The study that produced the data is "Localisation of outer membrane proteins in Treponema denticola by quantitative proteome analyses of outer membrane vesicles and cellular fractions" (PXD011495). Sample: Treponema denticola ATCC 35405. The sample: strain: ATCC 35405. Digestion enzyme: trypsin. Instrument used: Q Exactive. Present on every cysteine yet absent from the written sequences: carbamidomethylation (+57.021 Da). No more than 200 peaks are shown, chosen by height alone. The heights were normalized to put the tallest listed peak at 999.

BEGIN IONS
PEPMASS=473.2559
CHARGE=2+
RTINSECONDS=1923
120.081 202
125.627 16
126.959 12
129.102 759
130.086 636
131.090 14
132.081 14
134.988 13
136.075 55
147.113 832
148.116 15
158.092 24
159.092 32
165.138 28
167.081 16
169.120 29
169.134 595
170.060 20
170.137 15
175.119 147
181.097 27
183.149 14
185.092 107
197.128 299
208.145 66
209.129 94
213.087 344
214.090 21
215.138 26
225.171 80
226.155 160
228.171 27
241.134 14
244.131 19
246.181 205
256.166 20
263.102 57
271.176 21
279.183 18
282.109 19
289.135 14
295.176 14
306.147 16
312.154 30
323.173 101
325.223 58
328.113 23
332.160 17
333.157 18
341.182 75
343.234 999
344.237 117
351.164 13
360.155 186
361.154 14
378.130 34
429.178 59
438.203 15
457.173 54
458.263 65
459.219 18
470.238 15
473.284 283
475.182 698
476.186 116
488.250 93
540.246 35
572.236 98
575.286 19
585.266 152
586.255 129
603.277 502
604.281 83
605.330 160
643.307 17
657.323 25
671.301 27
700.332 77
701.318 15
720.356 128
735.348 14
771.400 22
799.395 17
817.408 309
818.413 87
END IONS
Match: KPDFDPVK, probability 99%
Modifications: none
Monoisotopic mass: 944.4967 Da
Error: +0.5 ppm
Explained intensity: 87%
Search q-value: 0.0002
Protein match: Oligopeptide/dipeptide ABC transporter, periplasmic peptide-binding protein, putative (TDE_0985, Q73P15)
Organism: Treponema denticola
Measured neutral mass: 944.497 Da
Residues whose order the peaks leave open: none
Annotation: 343.234 y3, 147.113 y1, 129.102 y1-H2O, 475.182 PDFD internal, 130.086 y1-NH3, 169.134 PV-CO internal, 603.277 b5, 213.087 PD internal, 817.408 y7, 197.128 PV internal, 246.181 y2, 120.081 imm(F), 360.155 PDF internal, 605.330 y5, 226.155 b2, 585.266 b5-H2O, 586.255 b5-NH3, 720.356 y6, 344.237 y3 iso1, 476.186 PDFD internal iso1, 185.092 PD-CO internal, 323.173 b3-H2O, 572.236 PDFDP internal, 209.129 b2-NH3, 488.250 b4, 818.413 y7 iso1, 604.281 b5 iso1, 700.332 b6, 341.182 b3, 208.145 b2-H2O, 458.263 y4, 325.223 y3-H2O, 263.102 DF internal, 378.130 DFD internal, 312.154 DPV internal, 671.301 PDFDPV internal, 228.171 y2-H2O, 771.400 a7, 214.090 PD internal iso1, 575.286 a5, 799.395 b7, 470.238 b4-H2O, 148.116 y1 iso1, 170.137 PV-CO internal iso1, 131.090 y1-NH3 iso1